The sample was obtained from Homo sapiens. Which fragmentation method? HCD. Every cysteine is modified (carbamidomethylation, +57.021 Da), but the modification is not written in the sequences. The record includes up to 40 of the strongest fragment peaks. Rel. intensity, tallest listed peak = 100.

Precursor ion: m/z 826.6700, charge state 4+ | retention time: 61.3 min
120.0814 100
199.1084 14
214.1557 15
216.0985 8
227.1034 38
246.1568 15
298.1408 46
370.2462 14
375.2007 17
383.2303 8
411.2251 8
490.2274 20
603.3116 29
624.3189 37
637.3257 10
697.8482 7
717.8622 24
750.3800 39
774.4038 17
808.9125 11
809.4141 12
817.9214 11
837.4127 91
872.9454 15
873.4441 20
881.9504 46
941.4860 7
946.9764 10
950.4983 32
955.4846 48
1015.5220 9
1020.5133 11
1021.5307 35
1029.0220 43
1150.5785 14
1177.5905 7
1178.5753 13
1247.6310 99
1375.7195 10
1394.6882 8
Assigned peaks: {"120.0814": "immonium F", "1247.6310": "y11", "837.4127": "y7", "955.4846": "b16++", "881.9504": "b15++", "298.1408": "internal PEA", "1029.0220": "b17++", "750.3800": "y6", "227.1034": "internal PE", "624.3189": "y11++", "1021.5307": "y9", "950.4983": "y8", "603.3116": "y5", "717.8622": "b12++", "873.4441": "b15-NH3++", "490.2274": "y4", "774.4038": "b13++", "375.2007": "y3", "872.9454": "b15-H2O++", "246.1568": "y2", "199.1084": "internal PE-CO", "1150.5785": "y10", "370.2462": "b3", "809.4141": "b14-NH3++", "817.9214": "b14++", "808.9125": "b14-H2O++", "1020.5133": "b17-NH3++", "946.9764": "b16-NH3++", "637.3257": "b16+++", "411.2251": "internal PEAI", "1394.6882": "y12", "216.0985": "internal SQ", "697.8482": "y12++", "1177.5905": "b20++"}
Best match: KQIPISDHWSQNLSQFFPEAISFIDEAR (99%)
Precursor error: +4.5 ppm | Matched intensity: 94% | Bonds covered: 16 of 27